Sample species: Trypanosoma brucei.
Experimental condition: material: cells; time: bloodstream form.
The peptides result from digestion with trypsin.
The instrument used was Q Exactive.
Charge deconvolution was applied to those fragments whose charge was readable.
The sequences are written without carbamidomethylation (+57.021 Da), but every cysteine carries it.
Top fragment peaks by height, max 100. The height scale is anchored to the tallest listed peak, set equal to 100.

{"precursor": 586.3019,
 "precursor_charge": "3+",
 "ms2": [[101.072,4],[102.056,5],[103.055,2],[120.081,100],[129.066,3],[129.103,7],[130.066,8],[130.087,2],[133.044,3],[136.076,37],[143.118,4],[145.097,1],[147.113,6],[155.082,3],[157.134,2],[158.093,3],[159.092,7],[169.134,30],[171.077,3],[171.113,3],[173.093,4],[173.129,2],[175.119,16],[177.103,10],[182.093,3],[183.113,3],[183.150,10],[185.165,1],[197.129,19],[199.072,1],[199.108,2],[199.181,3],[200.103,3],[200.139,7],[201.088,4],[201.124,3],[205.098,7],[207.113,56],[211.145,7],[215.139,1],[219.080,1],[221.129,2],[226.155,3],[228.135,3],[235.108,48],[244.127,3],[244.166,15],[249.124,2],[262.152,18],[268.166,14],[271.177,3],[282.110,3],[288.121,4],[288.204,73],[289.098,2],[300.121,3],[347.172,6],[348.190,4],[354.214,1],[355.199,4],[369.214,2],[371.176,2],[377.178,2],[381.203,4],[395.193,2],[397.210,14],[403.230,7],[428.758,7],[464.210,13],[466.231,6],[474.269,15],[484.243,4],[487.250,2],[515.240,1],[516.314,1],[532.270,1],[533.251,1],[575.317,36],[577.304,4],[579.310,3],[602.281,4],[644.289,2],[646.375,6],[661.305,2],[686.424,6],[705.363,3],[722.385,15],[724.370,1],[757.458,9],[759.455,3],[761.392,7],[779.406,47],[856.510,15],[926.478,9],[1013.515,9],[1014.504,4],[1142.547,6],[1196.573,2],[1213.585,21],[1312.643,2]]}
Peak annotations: 102.06 [imm(E)]; 120.08 [imm(F)]; 136.08 [imm(Y)]; 143.12 [int. VA-CO]; 145.10 [int. TA-CO]; 155.08 [int. TA-H2O]; 158.09 [y1-NH3]; 169.13 [int. PV-CO]; 171.11 [int. VA]; 173.09 [int. TA]; 175.12 [y1]; 177.10 [int. FG-CO]; 183.15 [int. LP-CO]; 197.13 [int. PV]; 201.09 [int. AE]; 205.10 [int. FG]; 207.11 [a2]; 211.15 [int. LP]; 221.13 [int. FT-CO]; 235.11 [b2]; 249.12 [int. FT]; 268.17 [int. PVA]; 271.18 [y2-NH3]; 288.12 [int. AES]; 288.20 [y2]; 348.19 [b3]; 381.20 [y7-H2O 2+]; 397.21 [int. PVAE]; 403.23 [y3]; 474.27 [y4]; 484.24 [int. PVAES]; 575.32 [y5]; 705.36 [y13 2+]; 722.39 [y6]; 761.39 [y7-H2O]; 779.41 [y7]; 926.48 [y8]; 1013.52 [y9]; 1142.55 [y10]; 1213.59 [y11]
Proposed sequence: AYLPVAESFGFTADLR (confidence 0.99)
Monoisotopic mass: 1755.8832 Da | Mass error: +0.4 ppm | Protein: Elongation factor 2 (Tb10.70.2650, Q38BE4) | Location: 774-789 | Residues the ladder does not order: A1-Y2, P4-V5